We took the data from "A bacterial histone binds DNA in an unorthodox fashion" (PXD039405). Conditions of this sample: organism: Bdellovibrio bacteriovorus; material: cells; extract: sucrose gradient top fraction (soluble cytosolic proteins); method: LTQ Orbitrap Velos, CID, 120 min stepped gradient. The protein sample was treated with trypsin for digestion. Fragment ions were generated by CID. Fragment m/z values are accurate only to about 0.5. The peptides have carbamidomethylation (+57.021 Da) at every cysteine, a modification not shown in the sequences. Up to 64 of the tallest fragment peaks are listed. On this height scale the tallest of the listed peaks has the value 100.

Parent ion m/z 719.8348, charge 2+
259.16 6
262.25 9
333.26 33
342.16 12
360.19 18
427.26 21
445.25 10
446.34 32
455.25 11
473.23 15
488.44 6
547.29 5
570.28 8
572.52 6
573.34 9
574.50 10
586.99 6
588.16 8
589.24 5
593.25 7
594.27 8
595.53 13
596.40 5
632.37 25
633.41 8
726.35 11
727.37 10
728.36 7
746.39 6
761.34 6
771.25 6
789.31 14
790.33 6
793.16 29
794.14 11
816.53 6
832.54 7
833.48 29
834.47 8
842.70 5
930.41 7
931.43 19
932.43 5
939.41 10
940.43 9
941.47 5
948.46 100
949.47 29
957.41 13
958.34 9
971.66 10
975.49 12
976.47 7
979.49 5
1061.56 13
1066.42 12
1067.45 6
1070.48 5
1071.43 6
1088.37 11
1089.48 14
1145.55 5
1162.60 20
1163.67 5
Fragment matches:
m/z 259.16: b2-18
m/z 262.25: y2
m/z 333.26: y3
m/z 360.19: b3-18
m/z 446.34: y4
m/z 473.23: b4-18
m/z 588.16: b5-18
m/z 632.37: y5
m/z 633.41: y5 M+1
m/z 789.31: b7-18
m/z 833.48: y7
m/z 834.47: y7 M+1
m/z 930.41: y8-18
m/z 931.43: y8-17
m/z 932.43: y8-17 M+1
m/z 948.46: y8
m/z 949.47: y8 M+1
m/z 975.49: b8-18
m/z 1061.56: y9
m/z 1089.48: b9-17
m/z 1145.55: y10-17
m/z 1162.60: y10
m/z 1163.67: y10 M+1
Top hit: EM[Oxidation]TIDNSWIASR
Confidence in the match: high
Other candidates: none
Mass error: -0.5 ppm; Explained intensity: 55%; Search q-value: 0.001; Protein: Dihydroorotase (pyrC, Q6MJT0); Organism: Bdellovibrio bacteriovorus; Measured neutral mass: 1437.655 Da; Residues the ladder does not order: E1-M2, N6-S7, S11-R12